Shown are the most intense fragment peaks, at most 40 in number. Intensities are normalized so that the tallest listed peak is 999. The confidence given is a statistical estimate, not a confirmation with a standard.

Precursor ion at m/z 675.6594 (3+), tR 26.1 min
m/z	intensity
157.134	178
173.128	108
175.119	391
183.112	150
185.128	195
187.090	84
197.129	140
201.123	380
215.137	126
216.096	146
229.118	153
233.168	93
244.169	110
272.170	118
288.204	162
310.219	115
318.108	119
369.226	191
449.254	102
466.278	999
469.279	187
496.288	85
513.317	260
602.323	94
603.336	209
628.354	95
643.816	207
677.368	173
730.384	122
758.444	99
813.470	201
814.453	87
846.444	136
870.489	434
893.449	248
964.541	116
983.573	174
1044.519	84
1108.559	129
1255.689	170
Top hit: EVMADLEESKYQNAELR (high)
Modifications: none
Elemental formula: C85H137N23O32S
Matched intensity: 23%
Bonds covered: 7 of 16
Order not fixed by the main ion series: E1-V2, M3-E8, S9-K10, N13-E15
Labelled peaks:
y1: 175.119
a2: 201.123
b2: 229.118
y2: 288.204
y5: 602.323
y6: 730.384
y7: 893.449
y9: 1108.559

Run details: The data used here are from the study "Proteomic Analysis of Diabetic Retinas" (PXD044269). Taxon: Mus musculus. Sample conditions: strain: C57BL/6J; material: retina; extract: global proteome (no glycan enrichment). Proteolysis was carried out with trypsin. Spectra were acquired by HCD fragmentation; the instrument was LTQ Orbitrap Velos.